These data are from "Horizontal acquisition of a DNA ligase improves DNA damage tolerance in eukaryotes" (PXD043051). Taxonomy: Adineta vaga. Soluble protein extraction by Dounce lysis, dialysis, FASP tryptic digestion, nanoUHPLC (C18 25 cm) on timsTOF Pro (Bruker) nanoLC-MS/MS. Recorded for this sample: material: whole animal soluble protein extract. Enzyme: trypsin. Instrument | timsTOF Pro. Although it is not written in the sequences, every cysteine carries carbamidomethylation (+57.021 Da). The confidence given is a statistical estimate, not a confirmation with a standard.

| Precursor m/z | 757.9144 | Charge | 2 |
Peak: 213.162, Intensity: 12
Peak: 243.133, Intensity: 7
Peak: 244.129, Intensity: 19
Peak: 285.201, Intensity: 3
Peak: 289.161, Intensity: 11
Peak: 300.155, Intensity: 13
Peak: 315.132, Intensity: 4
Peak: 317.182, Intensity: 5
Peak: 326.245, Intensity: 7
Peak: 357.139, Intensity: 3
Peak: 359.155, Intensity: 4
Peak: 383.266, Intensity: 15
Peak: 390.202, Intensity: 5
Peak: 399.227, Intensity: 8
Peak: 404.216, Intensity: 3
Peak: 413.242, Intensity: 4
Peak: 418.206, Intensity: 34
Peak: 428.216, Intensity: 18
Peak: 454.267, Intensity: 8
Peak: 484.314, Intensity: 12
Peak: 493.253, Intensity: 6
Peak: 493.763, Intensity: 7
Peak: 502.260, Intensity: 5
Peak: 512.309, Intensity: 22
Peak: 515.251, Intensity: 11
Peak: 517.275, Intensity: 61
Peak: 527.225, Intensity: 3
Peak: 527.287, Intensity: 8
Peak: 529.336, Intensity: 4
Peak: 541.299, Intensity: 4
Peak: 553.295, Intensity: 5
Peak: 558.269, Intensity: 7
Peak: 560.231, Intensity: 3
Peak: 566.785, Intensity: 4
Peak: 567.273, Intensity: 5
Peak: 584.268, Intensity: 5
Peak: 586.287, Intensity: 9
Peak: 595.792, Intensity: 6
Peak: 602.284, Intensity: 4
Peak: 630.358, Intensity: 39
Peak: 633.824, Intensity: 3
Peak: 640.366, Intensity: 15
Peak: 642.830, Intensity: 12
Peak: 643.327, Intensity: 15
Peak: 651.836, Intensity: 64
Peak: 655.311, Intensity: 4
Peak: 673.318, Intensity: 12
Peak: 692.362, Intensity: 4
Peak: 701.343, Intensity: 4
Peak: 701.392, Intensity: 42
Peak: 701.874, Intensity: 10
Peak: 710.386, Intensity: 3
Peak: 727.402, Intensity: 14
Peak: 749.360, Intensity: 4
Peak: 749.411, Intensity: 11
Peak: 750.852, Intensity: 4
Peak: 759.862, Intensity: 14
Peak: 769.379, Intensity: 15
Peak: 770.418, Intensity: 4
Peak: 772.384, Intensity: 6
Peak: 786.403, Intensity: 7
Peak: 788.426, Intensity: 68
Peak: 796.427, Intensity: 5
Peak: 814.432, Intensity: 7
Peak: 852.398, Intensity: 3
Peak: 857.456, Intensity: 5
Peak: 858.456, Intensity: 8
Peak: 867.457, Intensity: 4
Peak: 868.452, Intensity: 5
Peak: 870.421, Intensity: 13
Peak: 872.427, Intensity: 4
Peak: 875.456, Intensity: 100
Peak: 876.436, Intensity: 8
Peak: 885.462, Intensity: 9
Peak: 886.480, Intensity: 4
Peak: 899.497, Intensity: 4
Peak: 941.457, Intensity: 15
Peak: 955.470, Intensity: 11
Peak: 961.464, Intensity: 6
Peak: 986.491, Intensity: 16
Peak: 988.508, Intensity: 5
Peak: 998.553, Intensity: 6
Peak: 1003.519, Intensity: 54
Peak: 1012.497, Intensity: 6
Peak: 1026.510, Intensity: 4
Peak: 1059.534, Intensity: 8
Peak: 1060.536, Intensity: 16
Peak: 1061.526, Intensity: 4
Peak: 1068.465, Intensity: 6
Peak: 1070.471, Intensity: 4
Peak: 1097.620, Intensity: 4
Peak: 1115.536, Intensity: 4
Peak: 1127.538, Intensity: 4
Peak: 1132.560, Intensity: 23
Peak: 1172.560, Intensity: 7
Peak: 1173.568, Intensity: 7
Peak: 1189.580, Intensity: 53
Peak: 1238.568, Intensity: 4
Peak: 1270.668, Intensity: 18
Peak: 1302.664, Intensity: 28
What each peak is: 289.161 y2+; 418.206 y3+; 517.275 y4+; 630.358 y5+; 701.392 y6+; 788.426 y7+; 875.456 y8+; 1003.519 y9+; 502.260 y9++; 1132.560 y10+; 566.785 y10++; 1189.580 y11+; 1302.664 y12+; 651.836 y12++; 213.162 b2+; 326.245 b3+; 383.266 b4+; 512.309 b5+; 640.366 b6+; 727.402 b7+; 814.432 b8+; 885.462 b9+; 998.553 b10+; 1097.620 b11+; 770.418 y7-H2O+; 857.456 y8-H2O+; 986.491 y9-NH3+; 493.253 y9-H2O++; 1115.536 y10-NH3+; 558.269 y10-NH3++; 1172.560 y11-NH3+; 586.287 y11-H2O++; 642.830 y12-H2O++; 643.327 y12-NH3++; 692.362 y13-H2O++; 796.427 b8-H2O+; 867.457 b9-H2O+; 484.314 a5+; 300.155 int(LGE); 315.132 int(GEQ); 399.227 int(VLGE); 413.242 int(AIVE); 428.216 int(LGEQ); 1173.568 y11-NH3+ isotope
Candidate: LVLGEQSSAIVENR, almost certain, 99%
Modifications: none
Elemental formula: C64H111N19O23
Theoretical neutral mass: 1513.8100 Da
Explained intensity: 69%
Bond coverage: 11 of 13
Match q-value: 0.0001
Observed mass: 1513.814 Da